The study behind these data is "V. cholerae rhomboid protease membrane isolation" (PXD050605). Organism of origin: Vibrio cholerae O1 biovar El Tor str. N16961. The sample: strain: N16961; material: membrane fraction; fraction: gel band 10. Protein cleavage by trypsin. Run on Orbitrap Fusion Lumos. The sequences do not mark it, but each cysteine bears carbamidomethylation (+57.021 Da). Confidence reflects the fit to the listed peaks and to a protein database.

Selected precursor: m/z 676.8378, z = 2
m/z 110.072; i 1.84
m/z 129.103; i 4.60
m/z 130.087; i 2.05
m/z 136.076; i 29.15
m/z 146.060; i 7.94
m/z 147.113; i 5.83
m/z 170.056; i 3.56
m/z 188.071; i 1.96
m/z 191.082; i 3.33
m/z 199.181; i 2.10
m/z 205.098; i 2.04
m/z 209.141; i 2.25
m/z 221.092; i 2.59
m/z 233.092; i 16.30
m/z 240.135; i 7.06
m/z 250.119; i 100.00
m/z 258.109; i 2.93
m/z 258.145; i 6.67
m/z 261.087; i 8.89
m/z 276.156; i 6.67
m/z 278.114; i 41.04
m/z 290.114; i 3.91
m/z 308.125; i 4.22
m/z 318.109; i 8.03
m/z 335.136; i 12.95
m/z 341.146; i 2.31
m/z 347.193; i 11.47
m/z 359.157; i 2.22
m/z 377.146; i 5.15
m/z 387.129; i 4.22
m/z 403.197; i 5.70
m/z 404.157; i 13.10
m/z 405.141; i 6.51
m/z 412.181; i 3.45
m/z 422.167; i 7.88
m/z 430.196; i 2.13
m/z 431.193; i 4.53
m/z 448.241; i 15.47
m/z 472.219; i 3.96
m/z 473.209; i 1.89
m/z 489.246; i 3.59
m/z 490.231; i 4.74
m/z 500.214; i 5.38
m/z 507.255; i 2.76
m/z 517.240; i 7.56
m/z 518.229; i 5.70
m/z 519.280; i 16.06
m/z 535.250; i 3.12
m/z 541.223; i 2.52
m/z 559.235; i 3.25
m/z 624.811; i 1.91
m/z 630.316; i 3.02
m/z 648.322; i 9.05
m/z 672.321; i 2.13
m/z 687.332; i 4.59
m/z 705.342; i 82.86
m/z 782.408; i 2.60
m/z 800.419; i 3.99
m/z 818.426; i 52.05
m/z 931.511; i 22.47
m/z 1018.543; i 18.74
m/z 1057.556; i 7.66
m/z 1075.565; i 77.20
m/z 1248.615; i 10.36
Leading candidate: NYGSLIGEATAEK
Confidence: 99%
Mods: none; Molecular formula: C58H93N15O22; Monoisotopic mass: 1351.6620 Da; Mass error: -0.7 ppm; Bond coverage: 11 of 12; Protein: Cell shape-determining protein MreB (mreB, H9L4S9); Position in protein: 205-217; Measured neutral mass: 1351.661 Da; Order not shown by the fragments: N1-Y2
Ions assigned:
250.119 a2+
705.342 y7+
1075.565 y11+
818.426 y8+
278.114 b2+
136.076 immonium Y
931.511 y9+
1018.543 y10+
519.280 y5+
448.241 y4+
404.157 b4-H2O+
335.136 b3+
347.193 y3+
648.322 y6+
261.087 b2-NH3+
318.109 b3-NH3+
422.167 b4+
1057.556 y11-H2O+
517.240 b5-H2O+
258.145 y2-H2O+
276.156 y2+
405.141 b4-NH3+
147.113 y1+
518.229 b5-NH3+
129.103 y1-H2O+
687.332 y7-H2O+
308.125 internal YGS
800.419 y8-H2O+
290.114 internal YGS-H2O
535.250 b5+
258.109 internal GEA
507.255 a5+
221.092 internal YG
359.157 internal GEAT
130.087 y1-NH3+